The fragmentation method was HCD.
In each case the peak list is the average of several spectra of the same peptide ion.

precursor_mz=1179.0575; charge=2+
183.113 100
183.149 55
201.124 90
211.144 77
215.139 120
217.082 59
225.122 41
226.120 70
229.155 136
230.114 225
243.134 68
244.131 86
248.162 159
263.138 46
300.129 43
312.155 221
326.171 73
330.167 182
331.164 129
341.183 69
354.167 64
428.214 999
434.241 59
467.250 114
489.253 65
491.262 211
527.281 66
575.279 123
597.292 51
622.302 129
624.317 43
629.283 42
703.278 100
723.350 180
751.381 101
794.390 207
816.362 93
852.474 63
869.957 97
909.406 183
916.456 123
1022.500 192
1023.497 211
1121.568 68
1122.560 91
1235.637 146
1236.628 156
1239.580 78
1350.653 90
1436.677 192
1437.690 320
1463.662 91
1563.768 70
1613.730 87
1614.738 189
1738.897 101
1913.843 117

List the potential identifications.
LSELGNQY(ox)SNNVLDATMGWTK
Chance of being right: 0.99

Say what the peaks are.
183.113 b(2)-H2O+
201.124 b(2)+
248.162 y(2)+
300.129 int(GNQ)
312.155 b(3)-H2O+
330.167 b(3)+
434.241 y(3)+
491.262 y(4)+
597.292 b(6)-NH3+
622.302 y(5)+
723.350 y(6)+
794.390 y(7)+
909.406 y(8)+
1022.500 y(9)+
1023.497 y(9)+ isotope
1121.568 y(10)+
1122.560 y(10)+ isotope
1436.677 y(13)+
1437.690 y(13)+ isotope

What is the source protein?
Oligopeptidase A (prlC, P27298), residues 159 to 179.

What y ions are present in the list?
y2, y3, y4, y5, y6, y7, y8, y9, y10 and y13.

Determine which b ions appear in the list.
b2 and b3.

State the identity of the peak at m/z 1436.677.
Ion: y(13)+. m/z: 1436.677. Corresponds to the last 13 residues (SNNVLDATMGWTK), charge 1+.